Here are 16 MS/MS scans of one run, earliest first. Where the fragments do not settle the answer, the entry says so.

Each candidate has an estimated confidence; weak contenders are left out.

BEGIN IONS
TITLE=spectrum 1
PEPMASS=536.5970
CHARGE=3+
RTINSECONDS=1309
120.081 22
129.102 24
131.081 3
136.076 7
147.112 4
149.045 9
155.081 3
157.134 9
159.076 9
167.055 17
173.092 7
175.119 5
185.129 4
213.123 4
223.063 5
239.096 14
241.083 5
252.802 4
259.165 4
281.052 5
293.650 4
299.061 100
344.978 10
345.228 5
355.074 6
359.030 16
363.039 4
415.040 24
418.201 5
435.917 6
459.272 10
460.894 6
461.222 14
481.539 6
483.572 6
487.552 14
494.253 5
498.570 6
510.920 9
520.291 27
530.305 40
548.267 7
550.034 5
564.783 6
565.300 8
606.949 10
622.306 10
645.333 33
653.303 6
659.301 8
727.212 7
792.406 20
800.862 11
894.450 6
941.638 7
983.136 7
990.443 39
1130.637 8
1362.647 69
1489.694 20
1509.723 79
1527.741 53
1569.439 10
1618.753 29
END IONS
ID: QNKSQETFDANVAR
Assignment confidence: 0.99
Matched intensity: 22%
Assignments:
y1: 175.119
y3: 345.228
y4: 459.272
y5: 530.305
y6: 645.333
y7: 792.406
b5 2+: 293.650
b12: 1362.647
Imm-F: 120.081

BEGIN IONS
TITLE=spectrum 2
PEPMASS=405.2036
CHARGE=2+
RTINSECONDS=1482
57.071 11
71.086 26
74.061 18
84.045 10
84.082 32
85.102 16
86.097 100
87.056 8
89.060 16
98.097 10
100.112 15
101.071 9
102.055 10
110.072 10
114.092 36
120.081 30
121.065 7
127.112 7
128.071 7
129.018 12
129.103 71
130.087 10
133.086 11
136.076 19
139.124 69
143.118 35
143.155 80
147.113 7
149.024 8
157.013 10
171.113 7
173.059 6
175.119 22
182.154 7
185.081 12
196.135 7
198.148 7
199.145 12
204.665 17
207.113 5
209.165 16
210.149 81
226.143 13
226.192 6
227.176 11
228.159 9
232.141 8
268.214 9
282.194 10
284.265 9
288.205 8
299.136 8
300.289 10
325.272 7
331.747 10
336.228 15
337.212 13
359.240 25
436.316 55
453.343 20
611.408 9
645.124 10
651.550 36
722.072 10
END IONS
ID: none found

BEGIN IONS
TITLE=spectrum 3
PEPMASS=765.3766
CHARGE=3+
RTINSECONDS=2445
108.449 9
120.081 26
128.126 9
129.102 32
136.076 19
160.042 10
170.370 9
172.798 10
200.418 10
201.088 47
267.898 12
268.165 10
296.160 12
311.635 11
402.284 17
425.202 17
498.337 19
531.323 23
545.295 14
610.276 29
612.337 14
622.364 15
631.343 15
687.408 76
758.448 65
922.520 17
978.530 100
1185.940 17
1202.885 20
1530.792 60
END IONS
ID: not identified

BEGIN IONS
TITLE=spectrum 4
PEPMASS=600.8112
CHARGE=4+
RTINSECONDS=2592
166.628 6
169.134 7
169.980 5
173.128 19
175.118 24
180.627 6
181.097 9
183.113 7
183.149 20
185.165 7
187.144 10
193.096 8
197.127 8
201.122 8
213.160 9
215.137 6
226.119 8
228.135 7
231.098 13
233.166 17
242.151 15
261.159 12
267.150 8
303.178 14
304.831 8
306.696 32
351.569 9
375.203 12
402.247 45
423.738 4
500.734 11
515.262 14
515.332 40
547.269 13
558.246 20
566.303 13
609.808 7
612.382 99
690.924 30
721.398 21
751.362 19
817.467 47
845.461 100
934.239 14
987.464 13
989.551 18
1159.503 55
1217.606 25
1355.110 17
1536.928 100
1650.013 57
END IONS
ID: LFNPPKKDMTDDVTGEPLVQR
Assignment confidence: 0.90
Matched intensity: 29%
Assignments:
y1: 175.118
y2: 303.178
y3: 402.247
y4: 515.332
y5: 612.382
y5 2+: 306.696
b2: 261.159
b3: 375.203
b13 2+: 751.362
a2: 233.166

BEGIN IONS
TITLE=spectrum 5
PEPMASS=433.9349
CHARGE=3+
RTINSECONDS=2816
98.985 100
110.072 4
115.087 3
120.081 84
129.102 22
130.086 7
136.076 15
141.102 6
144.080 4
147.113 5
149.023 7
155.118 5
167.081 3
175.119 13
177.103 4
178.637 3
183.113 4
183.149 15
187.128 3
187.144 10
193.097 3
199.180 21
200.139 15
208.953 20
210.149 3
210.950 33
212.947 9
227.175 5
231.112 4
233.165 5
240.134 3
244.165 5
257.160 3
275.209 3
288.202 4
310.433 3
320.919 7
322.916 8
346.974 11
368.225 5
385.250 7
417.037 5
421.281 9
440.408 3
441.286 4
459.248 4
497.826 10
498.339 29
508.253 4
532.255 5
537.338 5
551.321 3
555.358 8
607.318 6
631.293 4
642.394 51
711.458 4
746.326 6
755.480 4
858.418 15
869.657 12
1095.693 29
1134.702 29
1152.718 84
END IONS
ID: FGTLIRNPIIR
Assignment confidence: 0.90
Matched intensity: 35%
Assignments:
y1: 175.119
y2: 288.202
y4: 498.339
y7 2+: 441.286
y8 2+: 497.826
y9: 1095.693
y10: 1152.718
y10-H2O: 1134.702
a2: 177.103
Imm-F: 120.081

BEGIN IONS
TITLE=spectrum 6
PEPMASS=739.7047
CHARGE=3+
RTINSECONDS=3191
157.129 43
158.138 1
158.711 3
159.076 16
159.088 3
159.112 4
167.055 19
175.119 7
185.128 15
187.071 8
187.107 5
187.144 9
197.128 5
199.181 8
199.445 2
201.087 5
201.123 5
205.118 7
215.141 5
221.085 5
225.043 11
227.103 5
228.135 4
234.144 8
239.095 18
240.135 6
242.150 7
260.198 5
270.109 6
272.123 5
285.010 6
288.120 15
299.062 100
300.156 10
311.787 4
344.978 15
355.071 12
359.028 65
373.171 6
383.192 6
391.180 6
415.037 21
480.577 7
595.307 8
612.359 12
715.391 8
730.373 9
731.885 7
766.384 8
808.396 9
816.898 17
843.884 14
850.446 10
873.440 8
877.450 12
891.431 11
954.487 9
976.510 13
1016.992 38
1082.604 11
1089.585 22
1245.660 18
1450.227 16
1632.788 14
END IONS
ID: ALGETIEEEYKDNLHQLSK
Assignment confidence: 0.90
Matched intensity: 17%
Assignments:
y2: 234.144
y9: 1082.604
y10: 1245.660
y13: 1632.788
y13 2+: 816.898
y14 2+: 873.440
y17 2+: 1016.992
b2: 185.128
b3: 242.150

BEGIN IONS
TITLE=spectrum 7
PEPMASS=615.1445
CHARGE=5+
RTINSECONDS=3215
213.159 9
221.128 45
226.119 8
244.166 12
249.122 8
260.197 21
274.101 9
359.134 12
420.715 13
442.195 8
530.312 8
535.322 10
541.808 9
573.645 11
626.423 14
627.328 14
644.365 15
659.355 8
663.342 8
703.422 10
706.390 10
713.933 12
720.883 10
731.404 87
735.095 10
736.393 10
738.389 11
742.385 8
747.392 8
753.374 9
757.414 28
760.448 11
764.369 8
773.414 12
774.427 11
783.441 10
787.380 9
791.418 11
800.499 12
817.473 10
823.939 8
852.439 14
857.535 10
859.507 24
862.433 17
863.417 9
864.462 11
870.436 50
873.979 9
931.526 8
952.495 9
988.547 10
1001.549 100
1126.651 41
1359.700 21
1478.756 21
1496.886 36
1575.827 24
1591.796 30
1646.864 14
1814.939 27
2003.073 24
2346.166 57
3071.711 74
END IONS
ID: LRENNKDLVENIHAVSIGPLKSQDILR
Assignment confidence: 0.90
Matched intensity: 43%
Assignments:
y5: 644.365
y6: 731.404
y7: 859.507
y9 2+: 535.322
y10: 1126.651
y14: 1496.886
y15 2+: 817.473
b5: 627.328
b7: 870.436
b9 2+: 541.808
b11 2+: 663.342
b13: 1575.827
b14: 1646.864
b14 2+: 823.939
b18: 2003.073
b6-NH3: 738.389
b7-H2O: 852.439
b15-H2O 2+: 864.462
b16-H2O: 1814.939
prec: 3071.711

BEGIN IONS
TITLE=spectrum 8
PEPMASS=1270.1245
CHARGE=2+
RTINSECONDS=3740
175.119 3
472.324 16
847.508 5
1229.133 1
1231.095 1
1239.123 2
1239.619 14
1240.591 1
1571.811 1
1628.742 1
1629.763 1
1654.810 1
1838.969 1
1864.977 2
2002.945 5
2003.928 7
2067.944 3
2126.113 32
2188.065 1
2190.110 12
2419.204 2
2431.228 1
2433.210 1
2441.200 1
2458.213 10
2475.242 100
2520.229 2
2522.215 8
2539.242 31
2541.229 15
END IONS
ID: YADGFM(ox)IHSGQPTRDFIDIAIR
Assignment confidence: 0.60
Assignments:
y1: 175.119
y4: 472.324
y7: 847.508
y16: 1838.969
y19: 2190.110
b18: 2067.944
y14-NH3: 1571.811
y19-CH4SO: 2126.113
b15-CH4SO: 1628.742
b18-CH4SO: 2003.928
prec: 2539.242

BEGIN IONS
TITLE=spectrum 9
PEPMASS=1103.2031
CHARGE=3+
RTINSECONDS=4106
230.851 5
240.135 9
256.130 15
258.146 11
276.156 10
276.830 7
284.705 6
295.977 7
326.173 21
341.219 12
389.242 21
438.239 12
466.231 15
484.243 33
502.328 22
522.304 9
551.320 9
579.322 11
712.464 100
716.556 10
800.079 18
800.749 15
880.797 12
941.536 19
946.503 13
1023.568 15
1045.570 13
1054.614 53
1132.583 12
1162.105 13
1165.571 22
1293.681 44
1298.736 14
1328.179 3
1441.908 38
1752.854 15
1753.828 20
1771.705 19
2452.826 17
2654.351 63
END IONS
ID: unassigned

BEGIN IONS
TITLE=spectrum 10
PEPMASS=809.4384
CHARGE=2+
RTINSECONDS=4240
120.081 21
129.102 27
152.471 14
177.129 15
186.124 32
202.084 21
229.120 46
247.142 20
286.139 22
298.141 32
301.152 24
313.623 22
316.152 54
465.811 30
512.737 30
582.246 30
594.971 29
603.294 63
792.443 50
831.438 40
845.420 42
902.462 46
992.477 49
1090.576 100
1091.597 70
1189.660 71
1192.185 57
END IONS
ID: IDSIVGIEPTGELFK
Assignment confidence: 0.85
Matched intensity: 38%
Assignments:
y10: 1090.576
y11: 1189.660
b2: 229.120
b3: 316.152
y1-H2O: 129.102
y8-H2O: 902.462
b3-H2O: 298.141
Imm-F: 120.081

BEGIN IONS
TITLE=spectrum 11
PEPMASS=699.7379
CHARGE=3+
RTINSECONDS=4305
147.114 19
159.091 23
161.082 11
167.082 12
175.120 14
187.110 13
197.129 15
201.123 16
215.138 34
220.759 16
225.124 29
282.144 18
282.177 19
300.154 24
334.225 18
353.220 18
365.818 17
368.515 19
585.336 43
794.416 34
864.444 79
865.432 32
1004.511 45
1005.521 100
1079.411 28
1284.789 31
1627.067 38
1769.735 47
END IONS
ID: no reliable match

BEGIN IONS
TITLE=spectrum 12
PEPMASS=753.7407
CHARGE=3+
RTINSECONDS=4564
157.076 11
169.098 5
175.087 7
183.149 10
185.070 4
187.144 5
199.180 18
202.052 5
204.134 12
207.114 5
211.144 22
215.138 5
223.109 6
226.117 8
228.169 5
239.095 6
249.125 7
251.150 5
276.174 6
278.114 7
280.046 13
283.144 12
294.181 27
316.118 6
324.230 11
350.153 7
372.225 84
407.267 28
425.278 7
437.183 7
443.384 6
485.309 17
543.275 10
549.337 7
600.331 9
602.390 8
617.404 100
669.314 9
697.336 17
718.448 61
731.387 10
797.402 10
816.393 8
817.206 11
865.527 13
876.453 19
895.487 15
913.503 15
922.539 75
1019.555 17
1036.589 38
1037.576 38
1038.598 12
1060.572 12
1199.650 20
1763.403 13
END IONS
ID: ILKEEGVGSFYNGFTPILFK
Assignment confidence: 0.90
Matched intensity: 58%
Assignments:
y2: 294.181
y3: 407.267
y3 2+: 204.134
y5: 617.404
y6: 718.448
y7: 865.527
y8: 922.539
y9: 1036.589
y10: 1199.650
y10 2+: 600.331
b9: 913.503
b10: 1060.572
y2-H2O: 276.174
y9-NH3: 1019.555
b9-H2O: 895.487
a2: 199.180
int. PI-CO: 183.149
int. PI: 211.144
int. FT: 249.125
int. YN: 278.114
int. EEG: 316.118
int. PIL: 324.230
int. TPIL: 425.278

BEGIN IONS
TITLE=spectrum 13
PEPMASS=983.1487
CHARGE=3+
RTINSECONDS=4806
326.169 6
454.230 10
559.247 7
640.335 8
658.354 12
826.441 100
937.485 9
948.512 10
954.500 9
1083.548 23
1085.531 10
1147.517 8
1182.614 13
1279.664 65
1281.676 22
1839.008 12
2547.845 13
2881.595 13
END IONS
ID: ASEVASFEQVDVSATFPVEQPAPESGLR
Assignment confidence: 0.60
Assignments:
y6: 658.354
y8: 826.441
y9: 954.500
y10: 1083.548
y11: 1182.614
y12: 1279.664
y12 2+: 640.335
int. PVE: 326.169
int. PVEQ: 454.230

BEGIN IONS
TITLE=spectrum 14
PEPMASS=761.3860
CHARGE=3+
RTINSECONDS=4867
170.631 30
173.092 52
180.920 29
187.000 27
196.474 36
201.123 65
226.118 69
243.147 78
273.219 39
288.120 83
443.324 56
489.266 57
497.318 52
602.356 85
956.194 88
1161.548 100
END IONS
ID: TADIGGTATTTEFTEAIINKLD
Assignment confidence: 0.60
Assignments:
y4: 489.266
y5: 602.356
b2: 173.092
b3: 288.120

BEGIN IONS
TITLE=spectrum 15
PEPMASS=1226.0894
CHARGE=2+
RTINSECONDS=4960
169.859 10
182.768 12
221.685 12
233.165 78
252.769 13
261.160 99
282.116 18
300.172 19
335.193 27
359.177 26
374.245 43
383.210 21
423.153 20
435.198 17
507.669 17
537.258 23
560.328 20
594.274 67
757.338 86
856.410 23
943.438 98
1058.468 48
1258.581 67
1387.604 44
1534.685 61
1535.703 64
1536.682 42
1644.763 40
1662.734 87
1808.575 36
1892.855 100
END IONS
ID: FIIWTQGAFESLDSVYGSDSTK
Assignment confidence: 0.99
Matched intensity: 58%
Assignments:
y3: 335.193
y5: 537.258
y6: 594.274
y7: 757.338
y8: 856.410
y9: 943.438
y10: 1058.468
y12: 1258.581
y14: 1534.685
b2: 261.160
b3: 374.245
b4: 560.328
a2: 233.165
int. IW: 300.172
int. YGSD: 423.153

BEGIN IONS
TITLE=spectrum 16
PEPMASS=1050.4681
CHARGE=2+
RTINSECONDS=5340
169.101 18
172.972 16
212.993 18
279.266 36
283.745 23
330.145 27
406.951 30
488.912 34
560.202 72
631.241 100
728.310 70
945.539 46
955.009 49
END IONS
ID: (pyro)-QAFDDAVADLETLSEDSYK
Assignment confidence: 0.60
Assignments:
y6: 728.310
b3: 330.145
b5: 560.202
b6: 631.241

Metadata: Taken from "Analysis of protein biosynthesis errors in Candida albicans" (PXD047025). The sample was sourced from Candida albicans. The study develops mass spectrometry and bioinformatics pipelines to detect low-level amino acid misincorporation across the Candida albicans proteome. It compares a wild-type strain with an engineered strain that misincorporates leucine at high levels at CUG codons. Each lysate was split into 8 gel fractions, and the fractions were reinjected using exclusion lists. Peptides were generated by digestion with trypsin. The data come from Q Exactive.